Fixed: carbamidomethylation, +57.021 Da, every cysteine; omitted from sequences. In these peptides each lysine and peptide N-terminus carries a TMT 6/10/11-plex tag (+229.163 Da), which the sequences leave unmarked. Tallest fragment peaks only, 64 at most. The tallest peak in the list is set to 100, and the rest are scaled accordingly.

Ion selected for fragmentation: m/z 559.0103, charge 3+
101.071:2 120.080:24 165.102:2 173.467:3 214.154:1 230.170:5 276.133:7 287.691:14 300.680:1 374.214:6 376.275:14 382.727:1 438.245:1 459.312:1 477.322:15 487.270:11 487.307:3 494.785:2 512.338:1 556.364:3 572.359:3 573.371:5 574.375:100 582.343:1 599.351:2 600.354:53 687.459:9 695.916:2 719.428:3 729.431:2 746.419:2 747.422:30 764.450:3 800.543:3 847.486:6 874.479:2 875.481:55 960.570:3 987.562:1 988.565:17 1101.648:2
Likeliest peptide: AGELFQLLPTK
Probability correct: 99%
Theoretical neutral mass: 1674.0122 Da
Matched intensity: 90%
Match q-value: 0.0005
Source protein: WD40 repeat-containing protein (CTHT_0010010, G0S0H2)
Taxon: Chaetomium thermophilum
Peak identities:
y1	376.275
y2	477.322
y3	574.375
y3++	287.691
y4	687.459
y5	800.543
b3	487.270
b4	600.354
b5	747.422
b6	875.481
b7	988.565
b8	1101.648
y2-H2O	459.312
y3-H2O	556.364
b4-H2O	582.343
a4	572.359
a5	719.428
a6	847.486
a7	960.570
int(FQ)	276.133
imm Q	101.071
imm F	120.080
whole tag	230.170

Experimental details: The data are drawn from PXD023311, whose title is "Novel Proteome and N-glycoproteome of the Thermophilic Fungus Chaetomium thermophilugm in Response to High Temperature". Taxonomy: Thermochaetoides thermophila. Conditions of this sample: strain: CGMCC 3.17990; material: mycelium; medium: CCM medium; time: 3 days growth; temperature: 30, 50 and 55 °C mixed in one TMT set; fraction: 5. Enzyme: trypsin. Mass spectrometer Q Exactive Plus, fragmentation HCD.